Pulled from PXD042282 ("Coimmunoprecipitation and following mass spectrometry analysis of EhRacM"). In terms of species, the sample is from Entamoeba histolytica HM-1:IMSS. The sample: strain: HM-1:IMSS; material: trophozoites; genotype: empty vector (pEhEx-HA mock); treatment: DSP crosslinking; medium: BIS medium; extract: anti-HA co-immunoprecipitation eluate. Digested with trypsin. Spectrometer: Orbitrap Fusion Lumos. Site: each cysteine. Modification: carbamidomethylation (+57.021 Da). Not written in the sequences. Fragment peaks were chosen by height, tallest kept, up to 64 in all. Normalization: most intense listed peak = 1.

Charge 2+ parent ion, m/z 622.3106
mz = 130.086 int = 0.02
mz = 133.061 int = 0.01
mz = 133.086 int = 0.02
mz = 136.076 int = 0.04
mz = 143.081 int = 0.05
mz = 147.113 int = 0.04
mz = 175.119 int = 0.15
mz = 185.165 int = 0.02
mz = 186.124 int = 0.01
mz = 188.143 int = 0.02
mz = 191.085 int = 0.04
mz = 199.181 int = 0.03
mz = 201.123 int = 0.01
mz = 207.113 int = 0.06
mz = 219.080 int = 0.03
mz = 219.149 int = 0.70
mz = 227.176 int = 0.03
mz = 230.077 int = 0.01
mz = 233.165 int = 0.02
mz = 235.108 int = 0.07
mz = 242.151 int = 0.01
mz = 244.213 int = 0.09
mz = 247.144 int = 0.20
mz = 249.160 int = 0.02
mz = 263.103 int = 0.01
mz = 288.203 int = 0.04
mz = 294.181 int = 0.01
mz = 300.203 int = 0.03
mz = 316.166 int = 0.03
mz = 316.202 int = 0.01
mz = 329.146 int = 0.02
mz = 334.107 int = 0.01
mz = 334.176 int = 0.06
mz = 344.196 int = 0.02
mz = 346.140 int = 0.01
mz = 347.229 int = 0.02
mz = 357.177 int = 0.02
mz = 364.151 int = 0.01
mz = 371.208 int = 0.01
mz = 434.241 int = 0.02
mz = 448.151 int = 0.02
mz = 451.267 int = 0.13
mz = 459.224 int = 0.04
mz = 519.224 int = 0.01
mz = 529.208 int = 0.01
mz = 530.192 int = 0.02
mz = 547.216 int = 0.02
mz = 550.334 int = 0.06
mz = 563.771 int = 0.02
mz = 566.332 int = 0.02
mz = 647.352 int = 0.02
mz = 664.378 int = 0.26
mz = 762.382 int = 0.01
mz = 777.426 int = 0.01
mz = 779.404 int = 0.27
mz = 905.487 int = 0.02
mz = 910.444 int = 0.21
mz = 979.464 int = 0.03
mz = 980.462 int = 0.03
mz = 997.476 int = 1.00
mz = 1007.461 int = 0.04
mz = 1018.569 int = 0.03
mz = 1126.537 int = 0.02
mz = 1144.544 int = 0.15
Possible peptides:
- VFSMDNVYIR: firm
Theoretical neutral mass: 1242.6067 Da | Precursor error: -0.0 ppm | Matched intensity: 83% | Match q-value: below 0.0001
Labelled peaks: 997.476: y8; 219.149: a2; 779.404: y6; 664.378: y5; 910.444: y7; 247.144: b2; 1144.544: y9; 175.119: y1; 451.267: y3; 235.108: int(FS); 334.176: b3; 207.113: int(FS-28); 550.334: y4; 191.085: int(SM-28); 288.203: y2; 136.076: immonium Y; 316.166: b3-18; 980.462: y8-18 isotope; 979.464: y8-18; 219.080: int(SM); 434.241: y3-17; 563.771: y9-18^2+; 1126.537: y9-18; 448.151: int(SMDN); 647.352: y5-17; 329.146: int(DNV); 230.077: int(DN); 334.107: int(SMD); 762.382: y6-17